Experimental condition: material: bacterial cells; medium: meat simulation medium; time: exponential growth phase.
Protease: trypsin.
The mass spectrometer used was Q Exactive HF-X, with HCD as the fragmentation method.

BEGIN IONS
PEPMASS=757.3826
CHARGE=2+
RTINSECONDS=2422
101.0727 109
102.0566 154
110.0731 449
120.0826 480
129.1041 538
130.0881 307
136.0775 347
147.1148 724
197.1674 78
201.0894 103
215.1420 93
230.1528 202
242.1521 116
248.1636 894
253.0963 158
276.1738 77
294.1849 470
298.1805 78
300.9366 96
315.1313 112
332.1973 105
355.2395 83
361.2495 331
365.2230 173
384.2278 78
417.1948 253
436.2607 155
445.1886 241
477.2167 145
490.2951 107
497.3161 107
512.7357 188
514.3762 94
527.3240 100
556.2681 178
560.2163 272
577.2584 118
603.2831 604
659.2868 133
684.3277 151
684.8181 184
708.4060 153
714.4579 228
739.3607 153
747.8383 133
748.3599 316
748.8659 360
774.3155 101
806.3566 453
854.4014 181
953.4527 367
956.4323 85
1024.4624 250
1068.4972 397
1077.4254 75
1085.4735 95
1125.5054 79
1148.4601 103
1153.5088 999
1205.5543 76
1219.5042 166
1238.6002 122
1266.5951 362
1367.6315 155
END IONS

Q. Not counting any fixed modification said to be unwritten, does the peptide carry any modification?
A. No, none to report.

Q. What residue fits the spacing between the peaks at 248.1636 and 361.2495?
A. The gap comes to 113.0859. The residue that fits is leucine or isoleucine (L/I), residue mass 113.0841.

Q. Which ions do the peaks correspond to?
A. 147.11 [y1 +K] | 248.16 [y2 +T] | 361.25 [y3 +I] | 490.30 [y4 +E] | 708.41 [y6 +FA] | 806.36 [b7] | 477.22 [b8++ +F] | 1024.46 [b9 +A] | 512.74 [b9++] | 1153.51 [b10 +E] | 577.26 [b10++] | 1266.60 [b11 +I] | 1367.63 [b12 +T] | 684.33 [b12++] | 129.10 [y1-H2O] | 130.09 [y1-NH3] | 230.15 [y2-H2O] | 1238.60 [a11] | 748.87 [p-NH3++] | 201.09 [int(AE)] | 215.14 [int(IT)] | 102.06 [immonium E] | 120.08 [immonium F]

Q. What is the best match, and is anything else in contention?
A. RNMTTSDFAEITK
Conf.: very strong, 99%